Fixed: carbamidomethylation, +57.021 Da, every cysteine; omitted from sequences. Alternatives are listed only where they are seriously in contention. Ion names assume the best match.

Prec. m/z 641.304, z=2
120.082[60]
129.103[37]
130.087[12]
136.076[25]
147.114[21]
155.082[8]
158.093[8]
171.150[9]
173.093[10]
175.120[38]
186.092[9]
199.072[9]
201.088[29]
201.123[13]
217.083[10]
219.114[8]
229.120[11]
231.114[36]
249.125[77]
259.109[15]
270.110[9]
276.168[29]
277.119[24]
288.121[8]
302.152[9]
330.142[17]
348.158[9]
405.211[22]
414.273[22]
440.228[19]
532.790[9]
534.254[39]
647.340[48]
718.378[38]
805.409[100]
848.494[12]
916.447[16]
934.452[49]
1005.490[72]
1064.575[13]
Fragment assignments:
mz,ion
175.120,y1
276.168,y2
405.211,y3
534.254,y4
647.340,y5
718.378,y6
805.409,y7
934.452,y8
1005.490,y9
277.119,b2
348.158,b3
158.093,y1-NH3
916.447,y8-H2O
259.109,b2-H2O
249.125,a2
173.093,internal AE-CO
199.072,internal ES-H2O
201.088,internal AE
217.083,internal ES
219.114,internal FA
270.110,internal AES-H2O
288.121,internal AES
120.082,F immonium
ID: EFAESALEETR
Assignment confidence: secure
Molecular formula: C54H84N14O22
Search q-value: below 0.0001
Order not fixed by the main ion series: E1-F2

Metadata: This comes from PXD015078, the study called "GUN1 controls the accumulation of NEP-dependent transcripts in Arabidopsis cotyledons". Sample: Arabidopsis thaliana. Conditions of this sample: strain: Col-0; genotype: wild type; material: seedlings (cotyledons); treatment: none (no lincomycin); time: 6 days after sowing; extract: soluble protein fraction. The peptides come from proteins digested with trypsin. Note that the instrument was Q Exactive.